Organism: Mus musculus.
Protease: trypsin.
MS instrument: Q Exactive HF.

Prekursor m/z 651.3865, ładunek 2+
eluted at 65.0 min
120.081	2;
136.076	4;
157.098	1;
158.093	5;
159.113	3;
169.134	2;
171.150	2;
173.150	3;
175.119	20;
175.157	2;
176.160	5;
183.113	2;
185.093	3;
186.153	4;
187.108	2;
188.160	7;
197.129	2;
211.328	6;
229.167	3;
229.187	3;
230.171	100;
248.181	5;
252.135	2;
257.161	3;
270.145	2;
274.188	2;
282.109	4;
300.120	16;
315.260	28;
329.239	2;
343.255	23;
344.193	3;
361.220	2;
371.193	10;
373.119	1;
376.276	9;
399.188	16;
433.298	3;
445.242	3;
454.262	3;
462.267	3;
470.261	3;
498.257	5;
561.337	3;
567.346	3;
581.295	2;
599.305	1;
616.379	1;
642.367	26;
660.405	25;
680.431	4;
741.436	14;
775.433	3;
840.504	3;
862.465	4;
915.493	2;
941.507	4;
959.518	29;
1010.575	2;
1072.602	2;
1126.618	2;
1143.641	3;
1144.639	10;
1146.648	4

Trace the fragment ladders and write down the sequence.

The 2+ precursor ion, m/z 651.3865, has neutral mass 1300.758 Da.

The y series is read from the C-terminus and starts from water plus a proton (19.018):
y1 175.119: +156.101 = R
y2 274.188: +99.069 = V
y3 361.220: +87.032 = S
y4 462.267: +101.047 = T
y5 561.337: +99.070 = V
y6 660.405: +99.068 = V
y7 775.433: +115.028 = D
y8 862.465: +87.032 = S
y9 959.518: +97.053 = P
From the final y ion to the full peptide (MH+): 342.25 = L/I with the terminal +229.16

b fragments, read from the N-terminus, starting with one proton (1.007):
b1 343.255: +342.248 = L/I with the terminal +229.16
b 642.367: +299.112 = a stretch that the mass alone does not identify
b 741.436: +99.069 = V
b 840.504: +99.068 = V

Match = (tmt)-LPSDVVTSVR, mass (calc.) = 1300.755 Da. The mass differences alone cannot distinguish L from I.

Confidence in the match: 0.99
Fragment assignments: 230.171: whole tag, 959.518: y9, 315.260: a1, 642.367: b4, 660.405: y6, 343.255: b1, 175.119: y1, 300.120: int(PSD), 399.188: int(PSDV), 741.436: b5, 498.257: int(PSDVV), 158.093: y1-NH3, 862.465: y8, 282.109: int(PSD-H2O), 941.507: y9-H2O, 561.337: y5, 257.161: y2-NH3, 840.504: b6, 775.433: y7, 462.267: y4, 344.193: y3-NH3, 445.242: y4-NH3, 159.113: int(SV-CO), 185.093: int(PS), 361.220: y3, 187.108: int(SV), 274.188: y2, 1010.575: b8-H2O, 157.098: int(PS-CO), 599.305: int(PSDVVT)